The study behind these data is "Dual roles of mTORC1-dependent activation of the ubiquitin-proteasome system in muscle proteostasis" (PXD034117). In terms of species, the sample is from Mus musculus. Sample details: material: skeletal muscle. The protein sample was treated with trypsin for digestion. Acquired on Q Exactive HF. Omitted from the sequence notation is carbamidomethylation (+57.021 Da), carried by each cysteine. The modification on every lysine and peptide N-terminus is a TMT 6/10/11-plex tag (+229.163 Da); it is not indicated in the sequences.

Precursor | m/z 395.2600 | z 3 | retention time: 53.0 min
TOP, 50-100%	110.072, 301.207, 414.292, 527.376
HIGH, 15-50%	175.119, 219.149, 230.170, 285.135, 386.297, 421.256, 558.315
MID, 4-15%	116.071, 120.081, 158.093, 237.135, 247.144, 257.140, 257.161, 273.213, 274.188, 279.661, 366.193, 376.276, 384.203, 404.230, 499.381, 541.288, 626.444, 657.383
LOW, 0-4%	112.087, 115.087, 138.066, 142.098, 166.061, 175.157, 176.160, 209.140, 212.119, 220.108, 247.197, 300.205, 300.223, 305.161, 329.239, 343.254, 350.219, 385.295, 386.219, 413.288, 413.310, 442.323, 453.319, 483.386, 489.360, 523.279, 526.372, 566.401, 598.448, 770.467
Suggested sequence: ALLVHFVR - 0.90
Mods: only the fixed ones
Elemental formula: C54[13C]4H95N14[15N]O11
Theoretical neutral mass: 1182.7440 Da
Precursor error: +11.9 ppm
Backbone bonds with an ion: 7 of 7
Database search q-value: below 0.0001
Taxon: Mus musculus
Neutral mass: 1182.758 Da
Residues whose order the peaks leave open: none
Matched peaks:
m/z 110.072: immonium H
m/z 112.087: immonium R-NH3
m/z 120.081: immonium F
m/z 158.093: y1-NH3
m/z 175.119: y1
m/z 209.140: internal-VH-CO
m/z 219.149: internal-FV-CO
m/z 230.170: whole tag
m/z 237.135: internal-VH
m/z 247.144: internal-FV
m/z 257.140: internal-HF-CO
m/z 257.161: y2-NH3
m/z 273.213: a1
m/z 274.188: y2
m/z 279.661: y4²⁺
m/z 285.135: internal-HF
m/z 301.207: b1
m/z 350.219: internal-LVH
m/z 384.203: internal-VHF
m/z 386.297: a2
m/z 404.230: y3-NH3
m/z 414.292: b2
m/z 421.256: y3
m/z 499.381: a3
m/z 527.376: b3
m/z 541.288: y4-NH3
m/z 558.315: y4
m/z 598.448: a4
m/z 626.444: b4
m/z 657.383: y5
m/z 770.467: y6